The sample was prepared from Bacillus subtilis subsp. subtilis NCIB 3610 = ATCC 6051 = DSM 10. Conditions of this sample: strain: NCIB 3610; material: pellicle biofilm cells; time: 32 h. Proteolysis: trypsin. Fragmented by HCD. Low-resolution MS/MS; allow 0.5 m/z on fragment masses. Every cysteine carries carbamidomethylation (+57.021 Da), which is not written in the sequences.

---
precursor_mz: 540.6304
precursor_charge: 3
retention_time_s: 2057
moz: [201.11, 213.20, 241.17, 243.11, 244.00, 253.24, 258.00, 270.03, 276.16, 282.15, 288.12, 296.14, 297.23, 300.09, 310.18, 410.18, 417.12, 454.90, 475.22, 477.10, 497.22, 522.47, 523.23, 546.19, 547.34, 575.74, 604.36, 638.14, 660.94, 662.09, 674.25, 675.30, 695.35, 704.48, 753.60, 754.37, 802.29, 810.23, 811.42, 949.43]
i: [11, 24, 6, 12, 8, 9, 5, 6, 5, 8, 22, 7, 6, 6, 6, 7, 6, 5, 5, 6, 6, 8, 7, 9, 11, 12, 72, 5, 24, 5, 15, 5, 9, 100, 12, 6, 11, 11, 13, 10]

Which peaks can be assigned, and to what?
288.12 (y2 +IR); 417.12 (y3 +E); 546.19 (y4 +E); 674.25 (y5 +Q); 802.29 (y6 +K); 949.43 (y7 +F); 475.22 (y7++); 547.34 (y9++ +GS); 575.74 (y10++ +G); 604.36 (y11++ +G); 660.94 (y12++ +L); 704.48 (y13++ +S); 213.20 (b2 +IV); 300.09 (b3 +S); 270.03 (y2-H2O); 695.35 (y13-H2O++); 282.15 (b3-H2O); 675.30 (y5 isotope)

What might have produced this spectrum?
IVSLGGGSFKQEEIR (prob. 0.99)

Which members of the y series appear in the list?
y2, y3, y4, y5, y6, y7, y9, y10, y11, y12 and y13.

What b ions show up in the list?
b2 and b3.